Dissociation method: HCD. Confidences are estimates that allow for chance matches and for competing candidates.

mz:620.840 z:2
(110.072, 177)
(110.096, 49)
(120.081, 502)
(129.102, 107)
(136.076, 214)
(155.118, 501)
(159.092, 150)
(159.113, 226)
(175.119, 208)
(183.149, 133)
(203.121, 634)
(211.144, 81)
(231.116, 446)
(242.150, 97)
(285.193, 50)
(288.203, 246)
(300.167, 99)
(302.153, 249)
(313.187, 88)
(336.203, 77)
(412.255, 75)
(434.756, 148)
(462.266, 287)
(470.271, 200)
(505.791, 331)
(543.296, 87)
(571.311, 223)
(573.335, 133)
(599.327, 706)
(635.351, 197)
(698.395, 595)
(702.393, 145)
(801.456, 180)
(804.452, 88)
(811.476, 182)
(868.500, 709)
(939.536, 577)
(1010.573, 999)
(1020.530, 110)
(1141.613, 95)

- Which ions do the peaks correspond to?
  175.119 y1; 462.266 y4; 599.327 y5; 698.395 y6; 811.476 y7; 868.500 y8; 434.756 y8^2; 939.536 y9; 470.271 y9^2; 1010.573 y10; 505.791 y10^2; 1141.613 y11; 571.311 y11^2; 231.116 b2; 302.153 b3; 543.296 b6; 203.121 a2; 242.150 internal AGL; 313.187 internal AAGL; 110.072 immonium H

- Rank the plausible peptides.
  1. VMAAGLVHSVTR (confidence 90%)

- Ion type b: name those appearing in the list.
  b2, b3 and b6.

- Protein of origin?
  Protein Wnt-16 (WNT16, Q9UBV4), residues 126 to 137.